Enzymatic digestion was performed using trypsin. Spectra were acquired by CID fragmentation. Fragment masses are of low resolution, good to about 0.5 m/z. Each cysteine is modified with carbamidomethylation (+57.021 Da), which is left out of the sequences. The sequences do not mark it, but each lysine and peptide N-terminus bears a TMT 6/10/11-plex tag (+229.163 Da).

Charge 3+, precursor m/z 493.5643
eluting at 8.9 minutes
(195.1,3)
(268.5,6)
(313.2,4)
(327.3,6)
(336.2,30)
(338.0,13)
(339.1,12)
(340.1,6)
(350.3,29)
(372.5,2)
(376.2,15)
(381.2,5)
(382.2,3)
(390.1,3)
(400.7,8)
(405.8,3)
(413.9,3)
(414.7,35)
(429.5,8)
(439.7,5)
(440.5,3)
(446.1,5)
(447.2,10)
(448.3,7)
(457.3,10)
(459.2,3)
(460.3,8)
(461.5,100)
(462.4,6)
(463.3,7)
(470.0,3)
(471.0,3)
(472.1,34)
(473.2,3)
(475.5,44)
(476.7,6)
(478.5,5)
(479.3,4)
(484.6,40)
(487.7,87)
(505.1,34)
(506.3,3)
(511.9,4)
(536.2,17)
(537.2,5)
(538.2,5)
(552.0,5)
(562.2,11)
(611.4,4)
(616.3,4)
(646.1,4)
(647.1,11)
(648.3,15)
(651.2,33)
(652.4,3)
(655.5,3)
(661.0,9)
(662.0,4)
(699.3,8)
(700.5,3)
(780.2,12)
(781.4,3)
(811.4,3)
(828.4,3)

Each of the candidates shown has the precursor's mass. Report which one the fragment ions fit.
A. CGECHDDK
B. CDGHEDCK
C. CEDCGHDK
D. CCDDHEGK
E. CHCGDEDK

Choose B, CDGHEDCK.

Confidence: 0.99
Identified fragments:
| m/z | ion |
|---|---|
| 350.3 | b4^2 |
| 376.2 | y1 |
| 390.1 | b1 |
| 414.7 | b5^2 |
| 459.2 | y5^2 |
| 472.1 | b6^2 |
| 505.1 | b2 |
| 506.3 | b2 13C |
| 536.2 | y2 |
| 537.2 | y2 13C |
| 562.2 | b3 |
| 651.2 | y3 |
| 652.4 | y3 13C |
| 699.3 | b4 |
| 700.5 | b4 13C |
| 780.2 | y4 |
| 828.4 | b5 |